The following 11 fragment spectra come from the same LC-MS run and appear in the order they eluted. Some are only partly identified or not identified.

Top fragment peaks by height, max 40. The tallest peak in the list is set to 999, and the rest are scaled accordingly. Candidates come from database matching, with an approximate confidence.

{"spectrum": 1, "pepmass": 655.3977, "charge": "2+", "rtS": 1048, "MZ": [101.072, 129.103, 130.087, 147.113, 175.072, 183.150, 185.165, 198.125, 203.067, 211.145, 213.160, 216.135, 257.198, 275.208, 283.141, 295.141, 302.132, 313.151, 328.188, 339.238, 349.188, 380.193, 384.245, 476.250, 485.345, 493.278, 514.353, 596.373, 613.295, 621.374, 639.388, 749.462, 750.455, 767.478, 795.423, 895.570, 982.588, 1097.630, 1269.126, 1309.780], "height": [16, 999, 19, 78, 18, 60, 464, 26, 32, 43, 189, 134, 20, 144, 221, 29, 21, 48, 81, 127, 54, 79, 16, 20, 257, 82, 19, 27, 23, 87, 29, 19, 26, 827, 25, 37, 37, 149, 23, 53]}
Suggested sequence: LVDSKPGQPIKK
Confidence: 0.99
Competing matches: none close
Modified residues: none | Formula: C59H104N16O17 | Bond coverage: 7 of 11 | Neutral mass: 1308.781 Da | Order taken from the database: L1-V2, P6-Q8, P9-I10
Ion assignments: 101.072 is Imm-Q; 129.103 is y1-H2O; 130.087 is y1-NH3; 147.113 is y1; 175.072 is internal-DS-CO; 183.150 is internal-PI-CO; 185.165 is a2; 198.125 is internal-SK-H2O; 203.067 is internal-DS; 211.145 is internal-PI; 213.160 is b2; 216.135 is internal-SK; 257.198 is y2-H2O; 275.208 is y2; 283.141 is internal-PGQ; 302.132 is internal-VDS; 328.188 is b3; 339.238 is internal-PIK; 380.193 is internal-PGQP; 384.245 is y7(2+); 485.345 is y4; 493.278 is internal-PGQPI; 596.373 is y5-NH3; 621.374 is internal-PGQPIK; 750.455 is y7-NH3; 767.478 is y7; 895.570 is y8; 1097.630 is y10; 1309.780 is precursor

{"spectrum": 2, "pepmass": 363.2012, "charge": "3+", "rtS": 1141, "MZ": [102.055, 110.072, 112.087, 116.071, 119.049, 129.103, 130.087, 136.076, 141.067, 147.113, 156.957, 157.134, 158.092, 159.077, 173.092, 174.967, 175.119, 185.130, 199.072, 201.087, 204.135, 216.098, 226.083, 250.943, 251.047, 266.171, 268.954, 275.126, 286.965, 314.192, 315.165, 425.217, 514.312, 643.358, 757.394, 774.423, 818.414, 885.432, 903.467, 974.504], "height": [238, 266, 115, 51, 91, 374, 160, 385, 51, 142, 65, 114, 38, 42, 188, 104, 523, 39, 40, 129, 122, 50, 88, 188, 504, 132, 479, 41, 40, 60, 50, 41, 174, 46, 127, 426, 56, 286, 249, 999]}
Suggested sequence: IAENESLRR
Confidence: 0.99
Competing matches: none close
Modified residues: none | Formula: C44H78N16O16 | Bond coverage: 5 of 8 | Neutral mass: 1086.582 Da | Order taken from the database: N4-E5, S6-R8
Ion assignments: 102.055 is Imm-E; 112.087 is Imm-R-NH3; 157.134 is a2; 158.092 is y1-NH3; 173.092 is internal-AE-CO; 175.119 is y1; 185.130 is b2; 201.087 is internal-AE; 266.171 is y4(2+); 314.192 is y2-NH3; 514.312 is y4-NH3; 643.358 is y5-NH3; 757.394 is y6-NH3; 774.423 is y6; 903.467 is y7; 974.504 is y8

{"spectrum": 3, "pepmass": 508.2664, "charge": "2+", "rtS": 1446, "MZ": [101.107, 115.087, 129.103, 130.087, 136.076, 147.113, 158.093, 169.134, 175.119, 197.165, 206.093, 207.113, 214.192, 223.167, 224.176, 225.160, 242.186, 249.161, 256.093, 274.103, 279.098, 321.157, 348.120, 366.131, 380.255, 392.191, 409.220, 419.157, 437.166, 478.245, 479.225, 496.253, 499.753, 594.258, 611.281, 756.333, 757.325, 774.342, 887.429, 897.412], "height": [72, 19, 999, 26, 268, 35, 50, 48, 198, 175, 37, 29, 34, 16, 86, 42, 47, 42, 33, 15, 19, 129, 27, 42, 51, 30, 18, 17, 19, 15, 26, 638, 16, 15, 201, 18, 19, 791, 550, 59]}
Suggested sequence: KLYDSAYR
Confidence: 0.99
Competing matches: none close
Modified residues: none | Formula: C46H70N12O14 | Bond coverage: 6 of 7 | Neutral mass: 1014.518 Da | Order taken from the database: A6-Y7
Ion assignments: 101.107 is a1; 136.076 is Imm-Y; 158.093 is y1-NH3; 175.119 is y1; 214.192 is a2; 224.176 is b2-H2O; 225.160 is b2-NH3; 242.186 is b2; 256.093 is internal-DSA-H2O; 274.103 is internal-DSA; 279.098 is internal-YD; 321.157 is y2-NH3; 348.120 is internal-YDS-H2O; 366.131 is internal-YDS; 392.191 is y3-NH3; 409.220 is y3; 437.166 is internal-YDSA; 478.245 is y4-H2O; 479.225 is y4-NH3; 496.253 is y4; 499.753 is precursor-NH3(2+); 594.258 is y5-NH3; 611.281 is y5; 756.333 is y6-H2O; 774.342 is y6; 887.429 is y7

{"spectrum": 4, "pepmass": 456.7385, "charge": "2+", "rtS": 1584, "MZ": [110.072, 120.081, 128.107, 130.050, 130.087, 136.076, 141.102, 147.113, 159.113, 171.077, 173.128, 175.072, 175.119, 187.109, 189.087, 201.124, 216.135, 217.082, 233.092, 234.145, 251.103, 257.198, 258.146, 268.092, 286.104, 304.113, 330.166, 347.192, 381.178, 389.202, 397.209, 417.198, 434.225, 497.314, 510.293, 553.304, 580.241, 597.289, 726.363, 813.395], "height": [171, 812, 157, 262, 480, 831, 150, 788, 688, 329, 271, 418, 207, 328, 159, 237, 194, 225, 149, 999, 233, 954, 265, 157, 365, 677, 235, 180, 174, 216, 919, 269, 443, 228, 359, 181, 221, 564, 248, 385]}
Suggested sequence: VSTDIYSK
Confidence: 0.99
Competing matches: none close
Modified residues: none | Formula: C40H65N9O15 | Bond coverage: 6 of 7 | Neutral mass: 911.462 Da | Order taken from the database: T3-D4
Ion assignments: 130.087 is y1-NH3; 136.076 is Imm-Y; 147.113 is y1; 159.113 is a2; 171.077 is internal-ST-H2O; 187.109 is b2; 189.087 is internal-ST; 216.135 is y2-H2O; 217.082 is internal-TD; 233.092 is internal-YS-H2O; 234.145 is y2; 251.103 is internal-YS; 286.104 is internal-STD-H2O; 304.113 is internal-STD; 330.166 is internal-TDI; 397.209 is y3; 417.198 is internal-STDI; 510.293 is y4; 726.363 is y6; 813.395 is y7

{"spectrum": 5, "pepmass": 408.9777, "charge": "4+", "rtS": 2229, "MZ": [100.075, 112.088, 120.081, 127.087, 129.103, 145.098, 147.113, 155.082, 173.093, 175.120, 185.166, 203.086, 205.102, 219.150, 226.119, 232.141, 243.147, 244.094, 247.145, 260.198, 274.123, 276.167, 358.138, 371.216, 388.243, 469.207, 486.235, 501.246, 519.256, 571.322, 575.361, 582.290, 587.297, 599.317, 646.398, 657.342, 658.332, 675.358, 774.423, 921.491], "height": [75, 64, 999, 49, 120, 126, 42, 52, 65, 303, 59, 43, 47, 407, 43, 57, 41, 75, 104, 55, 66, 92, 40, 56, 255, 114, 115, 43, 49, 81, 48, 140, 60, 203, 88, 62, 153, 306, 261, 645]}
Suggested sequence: KNENLIFVATDGRR
Confidence: 0.99
Competing matches: none close
Modified residues: none | Formula: C70H117N23O22 | Bond coverage: 8 of 13 | Neutral mass: 1631.882 Da | Order taken from the database: K1-N2, E3-N4, A9-D11, G12-R13
Ion assignments: 112.088 is Imm-R-NH3; 120.081 is Imm-F; 145.098 is internal-AT-CO; 155.082 is internal-AT-H2O; 173.093 is internal-AT; 175.120 is y1; 219.150 is internal-FV-CO; 226.119 is b2-NH3; 243.147 is b2; 244.094 is internal-NE; 247.145 is internal-FV; 358.138 is internal-NEN; 371.216 is y3-NH3; 388.243 is y3; 469.207 is b4-NH3; 486.235 is b4; 571.322 is a5; 582.290 is b5-NH3; 587.297 is y5-NH3; 599.317 is b5; 657.342 is y6-H2O; 658.332 is y6-NH3; 675.358 is y6; 774.423 is y7; 921.491 is y8

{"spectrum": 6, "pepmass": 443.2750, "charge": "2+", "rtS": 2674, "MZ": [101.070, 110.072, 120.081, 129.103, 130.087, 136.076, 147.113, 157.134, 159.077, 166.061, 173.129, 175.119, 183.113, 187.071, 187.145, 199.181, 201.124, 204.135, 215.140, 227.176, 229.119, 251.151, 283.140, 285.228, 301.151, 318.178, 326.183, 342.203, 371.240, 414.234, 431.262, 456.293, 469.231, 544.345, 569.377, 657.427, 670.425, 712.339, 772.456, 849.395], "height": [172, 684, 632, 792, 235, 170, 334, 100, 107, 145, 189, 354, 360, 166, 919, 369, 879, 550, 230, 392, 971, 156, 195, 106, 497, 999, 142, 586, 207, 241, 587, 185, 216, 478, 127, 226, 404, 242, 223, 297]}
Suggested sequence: IDILINGK
Confidence: 0.95
Competing matches: none close
Modified residues: none | Formula: C40H72N10O12 | Bond coverage: 7 of 7 | Neutral mass: 884.535 Da | Order taken from the database: none
Ion assignments: 129.103 is y1-H2O; 130.087 is y1-NH3; 147.113 is y1; 199.181 is internal-IL-CO; 201.124 is a2; 204.135 is y2; 227.176 is internal-IL; 229.119 is b2; 301.151 is y3-NH3; 318.178 is y3; 342.203 is b3; 414.234 is y4-NH3; 431.262 is y4; 544.345 is y5; 657.427 is y6; 772.456 is y7

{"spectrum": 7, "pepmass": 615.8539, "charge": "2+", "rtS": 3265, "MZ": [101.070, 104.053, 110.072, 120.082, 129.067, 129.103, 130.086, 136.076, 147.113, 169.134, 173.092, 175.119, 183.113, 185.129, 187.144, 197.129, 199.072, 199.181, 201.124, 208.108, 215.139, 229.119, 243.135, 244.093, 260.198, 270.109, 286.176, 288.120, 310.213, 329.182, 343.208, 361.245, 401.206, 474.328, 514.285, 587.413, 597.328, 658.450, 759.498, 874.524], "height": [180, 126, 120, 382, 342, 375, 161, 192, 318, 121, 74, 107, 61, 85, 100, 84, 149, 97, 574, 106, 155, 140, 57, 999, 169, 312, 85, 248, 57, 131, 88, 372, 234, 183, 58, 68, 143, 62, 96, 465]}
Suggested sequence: AGDIDTAIITLK
Confidence: 0.99
Competing matches: none close
Modified residues: none | Formula: C54H95N13O19 | Bond coverage: 10 of 11 | Neutral mass: 1229.693 Da | Order taken from the database: A1-G2
Ion assignments: 101.070 is a2; 129.067 is b2; 129.103 is y1-H2O; 130.086 is y1-NH3; 147.113 is y1; 173.092 is internal-TA; 185.129 is internal-AI; 187.144 is internal-IT-CO; 197.129 is internal-IT-H2O; 201.124 is internal-DI-CO; 215.139 is internal-IT; 229.119 is internal-DI; 244.093 is b3; 260.198 is y2; 270.109 is internal-DTA-H2O; 286.176 is internal-TAI; 288.120 is internal-DTA; 361.245 is y3; 401.206 is internal-IDTA; 474.328 is y4; 587.413 is y5; 658.450 is y6; 759.498 is y7; 874.524 is y8

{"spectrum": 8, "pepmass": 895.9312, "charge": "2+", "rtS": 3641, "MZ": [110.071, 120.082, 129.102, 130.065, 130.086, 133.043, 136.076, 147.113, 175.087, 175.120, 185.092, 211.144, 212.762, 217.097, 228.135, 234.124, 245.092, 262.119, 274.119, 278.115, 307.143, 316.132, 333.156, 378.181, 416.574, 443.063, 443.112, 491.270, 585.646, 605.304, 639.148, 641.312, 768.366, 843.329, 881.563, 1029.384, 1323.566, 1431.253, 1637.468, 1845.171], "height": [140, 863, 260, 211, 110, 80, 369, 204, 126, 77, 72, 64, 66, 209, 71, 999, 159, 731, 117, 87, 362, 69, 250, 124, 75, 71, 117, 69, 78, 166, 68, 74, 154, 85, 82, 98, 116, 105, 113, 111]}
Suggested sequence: NFASTNFLQYNLAC[Carbamidomethyl]K
Confidence: 0.99
Competing matches: none close
Modified residues: carbamidomethylation on C14 | Formula: C80H119N21O24S | Bond coverage: 8 of 14 | Neutral mass: 1789.848 Da | Order taken from the database: N1-F2, S4-Q9
Ion assignments: 120.082 is Imm-F; 129.102 is y1-H2O; 130.086 is y1-NH3; 133.043 is Imm-C(cam); 136.076 is Imm-Y; 147.113 is y1; 228.135 is internal-NL; 234.124 is a2; 245.092 is b2-NH3; 262.119 is b2; 278.115 is internal-YN; 307.143 is y2; 316.132 is b3-NH3; 333.156 is b3; 378.181 is y3; 491.270 is y4; 605.304 is y5; 768.366 is y6

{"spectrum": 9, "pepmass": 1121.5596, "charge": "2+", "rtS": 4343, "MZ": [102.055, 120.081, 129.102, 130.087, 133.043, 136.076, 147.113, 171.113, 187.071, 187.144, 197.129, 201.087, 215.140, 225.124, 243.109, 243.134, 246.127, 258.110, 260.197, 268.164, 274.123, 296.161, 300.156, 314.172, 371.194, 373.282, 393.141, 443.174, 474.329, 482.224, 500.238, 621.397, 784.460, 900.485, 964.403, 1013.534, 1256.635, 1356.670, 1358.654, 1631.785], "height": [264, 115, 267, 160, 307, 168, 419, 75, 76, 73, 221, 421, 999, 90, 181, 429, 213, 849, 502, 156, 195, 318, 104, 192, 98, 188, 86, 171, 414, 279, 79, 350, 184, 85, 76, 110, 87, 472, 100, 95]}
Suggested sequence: ELAEGLC[Carbamidomethyl]LTNQNDYFTLLK
Confidence: 0.99
Competing matches: none close
Modified residues: carbamidomethylation on C7 | Formula: C99H156N24O33S | Bond coverage: 11 of 18 | Neutral mass: 2241.105 Da | Order taken from the database: E1-L2, E4-G5, L6-L8, T9-Q11, N12-D13
Ion assignments: 102.055 is a1; 120.081 is Imm-F; 129.102 is y1-H2O; 130.087 is y1-NH3; 133.043 is Imm-C(cam); 136.076 is Imm-Y; 147.113 is y1; 171.113 is internal-GL; 187.071 is internal-EG; 201.087 is internal-AE; 215.140 is a2; 225.124 is b2-H2O; 243.109 is internal-NQ; 243.134 is b2; 246.127 is internal-LC[Carbamidomethyl]-CO; 258.110 is internal-AEG; 260.197 is y2; 274.123 is internal-LC[Carbamidomethyl]; 296.161 is b3-H2O; 300.156 is internal-EGL; 314.172 is b3; 371.194 is internal-LAEG; 373.282 is y3; 393.141 is internal-NDY; 474.329 is y4; 482.224 is b5-H2O; 500.238 is b5; 621.397 is y5; 784.460 is y6; 1013.534 is y8; 1356.670 is y11

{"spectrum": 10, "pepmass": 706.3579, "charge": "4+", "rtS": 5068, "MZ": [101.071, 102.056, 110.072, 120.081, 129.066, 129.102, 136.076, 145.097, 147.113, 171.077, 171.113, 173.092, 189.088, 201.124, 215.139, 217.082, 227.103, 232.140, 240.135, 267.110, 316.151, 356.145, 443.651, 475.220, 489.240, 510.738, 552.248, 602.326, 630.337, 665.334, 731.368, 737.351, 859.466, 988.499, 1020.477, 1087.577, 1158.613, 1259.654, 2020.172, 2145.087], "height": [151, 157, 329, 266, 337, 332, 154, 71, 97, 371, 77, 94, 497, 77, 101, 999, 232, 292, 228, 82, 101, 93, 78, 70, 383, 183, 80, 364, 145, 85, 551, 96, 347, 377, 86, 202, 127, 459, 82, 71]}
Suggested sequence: TDTPEEIHEVDALITAVEKEIGAEGR
Confidence: 0.90
Competing matches: none close
Modified residues: none | Formula: C120H196N32O46 | Bond coverage: 10 of 25 | Neutral mass: 2821.402 Da | Order taken from the database: T1-D2, T3-I14, G22-E24, G25-R26
Ion assignments: 101.071 is internal-GA-CO; 102.056 is Imm-E; 110.072 is Imm-H; 129.066 is internal-GA; 145.097 is internal-TA-CO; 171.113 is internal-AV; 173.092 is internal-TA; 189.088 is a2; 215.139 is internal-IT; 217.082 is b2; 227.103 is internal-PE; 232.140 is y2; 267.110 is internal-HE; 356.145 is internal-PEE; 489.240 is y5; 602.326 is y6; 630.337 is y12(2+); 731.368 is y7; 859.466 is y8; 988.499 is y9; 1087.577 is y10; 1158.613 is y11; 1259.654 is y12

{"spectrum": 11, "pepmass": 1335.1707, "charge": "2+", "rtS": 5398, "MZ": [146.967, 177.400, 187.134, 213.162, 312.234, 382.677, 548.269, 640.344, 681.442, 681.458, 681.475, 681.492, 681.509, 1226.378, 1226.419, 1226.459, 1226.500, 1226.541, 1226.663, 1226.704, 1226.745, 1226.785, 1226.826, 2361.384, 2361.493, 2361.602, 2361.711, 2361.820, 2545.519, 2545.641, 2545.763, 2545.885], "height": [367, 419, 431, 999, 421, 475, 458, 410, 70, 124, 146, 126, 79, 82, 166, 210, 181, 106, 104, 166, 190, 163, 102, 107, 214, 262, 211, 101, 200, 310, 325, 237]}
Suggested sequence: VIVAMGSITETAEETVDYLVSQGEK
Confidence: 0.60
Competing matches: none of these [0.40]
Neutral mass: 2668.327 Da
Ion assignments: 213.162 is b2; 312.234 is b3; 548.269 is y5; 640.344 is b7-H2O

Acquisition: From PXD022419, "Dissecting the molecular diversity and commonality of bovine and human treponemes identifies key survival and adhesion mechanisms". The sample: material: cell pellet. Peptides were generated by digestion with trypsin. The spectra were recorded on Q Exactive.